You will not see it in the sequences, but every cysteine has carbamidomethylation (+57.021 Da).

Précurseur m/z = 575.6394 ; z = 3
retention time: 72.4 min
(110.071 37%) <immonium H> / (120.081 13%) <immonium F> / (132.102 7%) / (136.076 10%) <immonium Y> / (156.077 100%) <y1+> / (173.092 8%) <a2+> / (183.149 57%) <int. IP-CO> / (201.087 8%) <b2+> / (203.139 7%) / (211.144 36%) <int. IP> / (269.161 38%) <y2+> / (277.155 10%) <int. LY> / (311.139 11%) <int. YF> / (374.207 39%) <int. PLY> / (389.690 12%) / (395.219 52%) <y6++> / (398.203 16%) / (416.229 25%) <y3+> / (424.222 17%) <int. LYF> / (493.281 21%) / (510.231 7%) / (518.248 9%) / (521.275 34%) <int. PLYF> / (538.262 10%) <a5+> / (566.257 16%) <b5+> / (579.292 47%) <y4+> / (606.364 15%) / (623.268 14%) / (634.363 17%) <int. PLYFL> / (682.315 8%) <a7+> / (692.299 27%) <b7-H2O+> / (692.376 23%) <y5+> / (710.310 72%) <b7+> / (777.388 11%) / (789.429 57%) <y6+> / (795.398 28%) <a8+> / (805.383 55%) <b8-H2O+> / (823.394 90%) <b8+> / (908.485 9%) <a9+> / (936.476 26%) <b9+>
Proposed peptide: AELDHGSLIPLYFLH (0.99)
Calculated monoisotopic mass: 1723.8934 Da | Cleavages seen: 10 of 14 | Observed mass: 1723.896 Da | Stretches of unproven order: A1-E2, L3-H5, G6-S7

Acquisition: Sample from Dehalobacter restrictus. Enzyme used for proteolysis: trypsin. MS/MS on Orbitrap Exploris 480, fragmentation by HCD.